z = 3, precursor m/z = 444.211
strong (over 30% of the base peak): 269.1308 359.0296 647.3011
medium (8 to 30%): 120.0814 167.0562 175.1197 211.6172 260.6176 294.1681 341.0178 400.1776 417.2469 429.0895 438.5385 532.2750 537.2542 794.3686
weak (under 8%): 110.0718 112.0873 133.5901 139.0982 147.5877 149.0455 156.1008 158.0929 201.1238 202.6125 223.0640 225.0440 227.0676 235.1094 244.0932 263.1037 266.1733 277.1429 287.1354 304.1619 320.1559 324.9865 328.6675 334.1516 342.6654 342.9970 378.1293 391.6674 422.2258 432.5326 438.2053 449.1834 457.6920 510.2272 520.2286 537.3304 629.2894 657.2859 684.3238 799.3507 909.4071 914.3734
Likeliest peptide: RHQDFDDLER - 0.99
Formula: C55H83N19O20
Monoisotopic mass: 1329.6062 Da
From protein: Lysine-specific demethylase 4B (KDM4B, O94953)
Taxon: Homo sapiens
Precursor neutral mass: 1329.611 Da
Order not fixed by the main ion series: R1-H2
Peak labels: 269.1308 [b4^2] | 647.3011 [y5] | 532.2750 [y4] | 537.2542 [b4] | 120.0814 [Imm-F] | 417.2469 [y3] | 294.1681 [b2] | 794.3686 [y6] | 211.6172 [b3^2] | 175.1197 [y1] | 260.6176 [b4-17^2] | 438.5385 [precursor-17^3] | 400.1776 [b6^2] | 457.6920 [b7^2] | 304.1619 [y2] | 147.5877 [b2^2] | 391.6674 [b6-17^2] | 422.2258 [b3] | 510.2272 [y8-18^2] | 235.1094 [DF-28 internal] | 914.3734 [b7] | 438.2053 [precursor-18^3] | 112.0873 [Imm-R-17] | 378.1293 [DFD internal] | 287.1354 [y2-17] | 263.1037 [DF internal] | 449.1834 [b7-17^2] | 277.1429 [b2-17] | 520.2286 [b4-17] | 244.0932 [QD internal] | 334.1516 [b5-17^2] | 110.0718 [Imm-H] | 629.2894 [y5-18] | 342.6654 [b5^2] | 266.1733 [a2] | 158.0929 [y1-17] | 684.3238 [b5] | 799.3507 [b6] | 202.6125 [b3-18^2]

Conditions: Origin (species): Homo sapiens. The fragmentation method was HCD.